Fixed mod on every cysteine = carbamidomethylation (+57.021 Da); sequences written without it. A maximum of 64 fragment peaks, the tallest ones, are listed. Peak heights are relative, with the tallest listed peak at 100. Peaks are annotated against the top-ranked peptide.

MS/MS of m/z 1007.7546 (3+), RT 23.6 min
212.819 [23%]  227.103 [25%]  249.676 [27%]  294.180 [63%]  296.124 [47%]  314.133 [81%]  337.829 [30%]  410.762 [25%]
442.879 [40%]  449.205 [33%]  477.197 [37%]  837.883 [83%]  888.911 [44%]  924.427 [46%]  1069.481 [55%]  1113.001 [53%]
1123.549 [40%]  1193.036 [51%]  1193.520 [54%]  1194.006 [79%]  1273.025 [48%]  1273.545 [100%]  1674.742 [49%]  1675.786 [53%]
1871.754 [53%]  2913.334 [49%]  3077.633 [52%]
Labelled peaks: 227.103 is int PE, 294.180 is y2, 296.124 is b3-H2O, 314.133 is b3, 449.205 is a4, 477.197 is b4, 837.883 is y14^2, 1069.481 is y19^2, 1113.001 is y20^2, 1193.036 is y21^2, 1273.025 is y22^2, 1674.742 is y14
Candidate: SPEYCCSGAYATPSSCRPSVYSEMFK - probable
PTMs: only the fixed ones
Molecular formula: C128H189N33O44S4
Error: -1.0 ppm
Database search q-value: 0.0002
Order not shown by the fragments: S1-E3, G8-T12, P13-M24, F25-K26

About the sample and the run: Apoplastic fluid or o-chlorophenol-extracted culture medium proteins (or gel pieces) reduced with TCEP, alkylated, Lys-C/trypsin digested, C18 desalted; flagellin digests extracted without trypsin. Nano-LC C18, Q Exactive DDA, HCD top10. Sample conditions: organism: Arabidopsis thaliana; strain: Columbia; material: native 2D gel piece of submerged culture medium; genotype: wild type; medium: B5 liquid medium with 1% sucrose; extract: in-gel Lys-C/trypsin digest. Enzymatic digestion was performed using trypsin. Tandem mass spectra were obtained on Q Exactive by means of HCD fragmentation.